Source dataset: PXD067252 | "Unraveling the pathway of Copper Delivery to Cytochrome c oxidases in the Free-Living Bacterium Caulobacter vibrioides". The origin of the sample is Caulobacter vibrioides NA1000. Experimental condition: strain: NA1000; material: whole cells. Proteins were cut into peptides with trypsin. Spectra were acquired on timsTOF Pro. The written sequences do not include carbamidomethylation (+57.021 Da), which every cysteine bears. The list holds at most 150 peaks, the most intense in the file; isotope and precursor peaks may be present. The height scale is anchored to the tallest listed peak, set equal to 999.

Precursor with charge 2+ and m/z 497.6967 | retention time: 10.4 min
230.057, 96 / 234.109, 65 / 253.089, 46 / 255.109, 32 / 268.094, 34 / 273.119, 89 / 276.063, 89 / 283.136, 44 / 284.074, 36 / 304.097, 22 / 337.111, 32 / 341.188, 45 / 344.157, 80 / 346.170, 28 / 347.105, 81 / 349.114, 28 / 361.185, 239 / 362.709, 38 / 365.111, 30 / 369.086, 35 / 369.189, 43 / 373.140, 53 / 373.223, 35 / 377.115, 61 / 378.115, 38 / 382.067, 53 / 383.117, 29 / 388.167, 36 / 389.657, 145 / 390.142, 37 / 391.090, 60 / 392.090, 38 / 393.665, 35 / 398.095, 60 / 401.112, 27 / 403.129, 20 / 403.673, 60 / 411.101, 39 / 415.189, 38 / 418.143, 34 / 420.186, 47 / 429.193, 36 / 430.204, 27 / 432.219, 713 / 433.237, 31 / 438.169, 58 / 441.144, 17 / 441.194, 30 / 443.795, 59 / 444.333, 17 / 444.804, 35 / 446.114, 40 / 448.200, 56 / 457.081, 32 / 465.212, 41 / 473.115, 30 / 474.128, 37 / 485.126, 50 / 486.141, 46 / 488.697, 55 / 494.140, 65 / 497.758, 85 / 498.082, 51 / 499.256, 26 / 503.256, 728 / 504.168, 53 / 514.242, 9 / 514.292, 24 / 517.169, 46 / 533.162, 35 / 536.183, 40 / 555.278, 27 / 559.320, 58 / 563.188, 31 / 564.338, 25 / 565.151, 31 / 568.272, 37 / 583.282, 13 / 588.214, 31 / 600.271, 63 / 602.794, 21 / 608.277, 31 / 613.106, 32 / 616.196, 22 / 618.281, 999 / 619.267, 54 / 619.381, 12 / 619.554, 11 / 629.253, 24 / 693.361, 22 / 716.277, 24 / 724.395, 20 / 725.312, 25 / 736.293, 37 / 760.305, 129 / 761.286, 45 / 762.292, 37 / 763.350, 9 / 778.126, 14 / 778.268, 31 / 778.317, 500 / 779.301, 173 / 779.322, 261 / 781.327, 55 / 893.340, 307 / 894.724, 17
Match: TDCDAAADR
Est. probability: 0.99
Modifications: only the fixed ones
Formula: C36H59N13O18S
Calculated monoisotopic mass: 993.3822 Da
Bond coverage: 6 of 8
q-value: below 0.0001
Taxon: Caulobacter vibrioides
Peak assignments:
  618.281 y6
  503.256 y5
  432.219 y4
  778.317 y7
  893.340 y8
  779.322 y7 isotope
  361.185 y3
  389.657 y7++
  760.305 y7-H2O
  273.119 y2-NH3
  276.063 int DC
  344.157 y3-NH3
  600.271 y6-H2O
  377.115 b3
  391.090 int DCD
  438.169 y8-H2O++
  488.697 parent-H2O++
  761.286 y7-NH3
  415.189 y4-NH3
  762.292 y7-NH3 isotope
  474.128 b4-H2O
  563.188 b5
  349.114 a3
  616.196 b6-H2O